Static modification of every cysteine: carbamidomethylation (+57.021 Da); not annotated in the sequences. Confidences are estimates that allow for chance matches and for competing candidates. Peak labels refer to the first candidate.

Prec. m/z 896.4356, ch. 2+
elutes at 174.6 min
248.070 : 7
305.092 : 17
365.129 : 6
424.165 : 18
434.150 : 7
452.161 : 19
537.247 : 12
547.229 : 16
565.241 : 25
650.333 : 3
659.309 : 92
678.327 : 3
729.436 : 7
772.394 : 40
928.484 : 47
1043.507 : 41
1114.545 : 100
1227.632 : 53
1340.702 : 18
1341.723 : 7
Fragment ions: y6 = 659.309; y7 +L = 772.394; y9 +GV = 928.484; y10 +D = 1043.507; y11 +A = 1114.545; y12 +I = 1227.632; y13 +L = 1340.702; b2 +SC = 248.070; b3 +G = 305.092; b4 +F = 452.161; b5 +L = 565.241; b6 +I = 678.327; b4-H2O = 434.150; b5-H2O = 547.229; a4 = 424.165; a5 = 537.247; a6 = 650.333; internal-CGF = 365.129
First choice: SCGFLIADGVLPSNEGR, 0.99
Theoretical neutral mass: 1790.8621 Da
Matched intensity: 98%
Protein: Alanine--tRNA ligase (alaS, Q88EI8)
Location: 288-304
Organism: Pseudomonas putida
Order not fixed by the main ion series: S1-C2, G9-V10, P12-R17

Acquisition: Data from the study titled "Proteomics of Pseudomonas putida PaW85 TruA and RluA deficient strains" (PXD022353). This sample is of Pseudomonas putida KT2440 origin. Sample details: strain: PaW85 (KT2440 isogenic); material: whole cells; genotype: wild type; medium: M9 glucose + casamino acids; time: mid-log phase. Proteins were proteolysed with trypsin. Acquisition was done on LTQ Orbitrap XL.